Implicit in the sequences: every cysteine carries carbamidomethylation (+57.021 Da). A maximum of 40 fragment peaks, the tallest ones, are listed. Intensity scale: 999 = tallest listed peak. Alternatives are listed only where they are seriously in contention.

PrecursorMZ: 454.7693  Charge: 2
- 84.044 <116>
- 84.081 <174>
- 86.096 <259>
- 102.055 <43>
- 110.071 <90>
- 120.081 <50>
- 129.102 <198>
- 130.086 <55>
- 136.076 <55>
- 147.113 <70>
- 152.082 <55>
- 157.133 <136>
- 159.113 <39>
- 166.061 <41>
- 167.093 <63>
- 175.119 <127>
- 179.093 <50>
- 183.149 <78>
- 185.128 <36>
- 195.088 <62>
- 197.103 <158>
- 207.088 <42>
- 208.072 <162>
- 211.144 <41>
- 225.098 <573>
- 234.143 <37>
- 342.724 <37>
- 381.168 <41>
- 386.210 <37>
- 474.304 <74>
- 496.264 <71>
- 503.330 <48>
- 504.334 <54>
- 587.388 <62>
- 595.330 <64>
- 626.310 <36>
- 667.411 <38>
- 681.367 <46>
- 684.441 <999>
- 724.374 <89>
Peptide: SHPIVSIR
Confidence: 0.99
Modifications: none
Chemical formula: C40H69N13O11
Error: +0.1 ppm
Share of listed intensity explained: 57%
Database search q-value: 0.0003
Protein match: Uncharacterized protein (KIW84_043425, A0A9D5ARS8)
Position in protein: 308-315
Protein's organism: Pisum sativum
Residues the ladder does not order: S1-H2, V5-I7
Annotated peaks: 86.096 (Imm-L/I), 110.071 (Imm-H), 175.119 (y1), 183.149 (PI-28 internal), 197.103 (a2), 207.088 (b2-18), 211.144 (PI internal), 225.098 (b2), 342.724 (y6^2+), 474.304 (y4), 587.388 (y5), 667.411 (y6-17), 684.441 (y6)

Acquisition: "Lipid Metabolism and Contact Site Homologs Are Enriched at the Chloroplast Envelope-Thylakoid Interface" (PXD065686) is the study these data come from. Taxonomy: Lathyrus oleraceus. Sample conditions: material: chloroplast membrane fraction; extract: sucrose gradient membrane fraction, in-gel tryptic digest. Proteolysis: trypsin. Recorded on Orbitrap Eclipse.